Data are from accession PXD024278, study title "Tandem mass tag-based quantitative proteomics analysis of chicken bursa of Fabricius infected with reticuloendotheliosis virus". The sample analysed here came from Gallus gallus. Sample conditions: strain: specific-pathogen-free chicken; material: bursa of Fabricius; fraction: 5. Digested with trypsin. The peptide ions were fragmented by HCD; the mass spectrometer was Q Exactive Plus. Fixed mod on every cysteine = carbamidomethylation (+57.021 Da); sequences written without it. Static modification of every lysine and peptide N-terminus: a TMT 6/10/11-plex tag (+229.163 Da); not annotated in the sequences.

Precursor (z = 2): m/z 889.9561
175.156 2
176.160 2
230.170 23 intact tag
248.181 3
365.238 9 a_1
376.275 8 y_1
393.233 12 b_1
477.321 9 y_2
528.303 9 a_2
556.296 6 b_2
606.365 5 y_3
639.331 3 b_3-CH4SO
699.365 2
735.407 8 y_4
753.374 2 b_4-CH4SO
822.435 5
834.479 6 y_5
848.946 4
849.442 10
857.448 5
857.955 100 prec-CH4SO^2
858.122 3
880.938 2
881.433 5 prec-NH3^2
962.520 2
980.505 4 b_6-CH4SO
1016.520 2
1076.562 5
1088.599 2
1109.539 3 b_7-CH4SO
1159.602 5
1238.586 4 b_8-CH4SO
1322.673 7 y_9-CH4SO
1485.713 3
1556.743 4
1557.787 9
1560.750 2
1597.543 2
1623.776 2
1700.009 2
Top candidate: YYM(ox)NQVEETK
ID confidence: 99%
Could also be: none close
Mods: oxidation on M3 | Chemical formula: C73[13C]8H125N15[15N]2O25S | Protein match: Thimet oligopeptidase (THOP1, A0A8V1AES1) | Taxon: Gallus gallus | Measured neutral mass: 1777.898 Da